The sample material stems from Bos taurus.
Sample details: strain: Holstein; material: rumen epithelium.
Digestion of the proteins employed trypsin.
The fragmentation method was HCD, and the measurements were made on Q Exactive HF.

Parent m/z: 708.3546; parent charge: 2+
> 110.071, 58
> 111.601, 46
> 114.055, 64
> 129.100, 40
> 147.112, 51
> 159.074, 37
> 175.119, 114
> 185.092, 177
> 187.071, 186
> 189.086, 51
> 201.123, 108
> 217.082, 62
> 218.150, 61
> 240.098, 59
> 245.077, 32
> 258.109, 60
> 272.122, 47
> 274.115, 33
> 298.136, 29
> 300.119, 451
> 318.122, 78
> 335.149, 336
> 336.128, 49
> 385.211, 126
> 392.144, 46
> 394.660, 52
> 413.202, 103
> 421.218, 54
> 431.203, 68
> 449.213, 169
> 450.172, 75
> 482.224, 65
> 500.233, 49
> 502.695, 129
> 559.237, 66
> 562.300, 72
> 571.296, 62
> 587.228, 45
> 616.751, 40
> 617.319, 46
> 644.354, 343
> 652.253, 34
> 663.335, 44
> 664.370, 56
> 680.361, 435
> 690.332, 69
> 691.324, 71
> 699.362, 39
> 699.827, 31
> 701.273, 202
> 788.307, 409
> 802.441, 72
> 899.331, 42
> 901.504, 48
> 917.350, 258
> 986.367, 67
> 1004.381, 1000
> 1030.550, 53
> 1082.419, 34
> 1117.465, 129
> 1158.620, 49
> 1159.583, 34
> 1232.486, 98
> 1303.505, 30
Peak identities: 147.112 is y(1)+ | 218.150 is y(2)+ | 802.441 is y(7)+ | 901.504 is y(8)+ | 1030.550 is y(9)+ | 1158.620 is y(10)+ | 258.109 is b(2)+ | 201.123 is y(2)-NH3+ | 571.296 is y(10)-NH3++ | 240.098 is b(2)-H2O+ | 699.362 is p-H2O++
Suggested sequence: EQQEVADRLEAK (confidence 0.90)
Elemental formula: C58H98N18O23; Matched intensity: 9%; Backbone bonds with an ion: 6 of 11; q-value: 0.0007; Taxon: Bos taurus; Residues whose order the peaks leave open: E1-Q2, A6-E10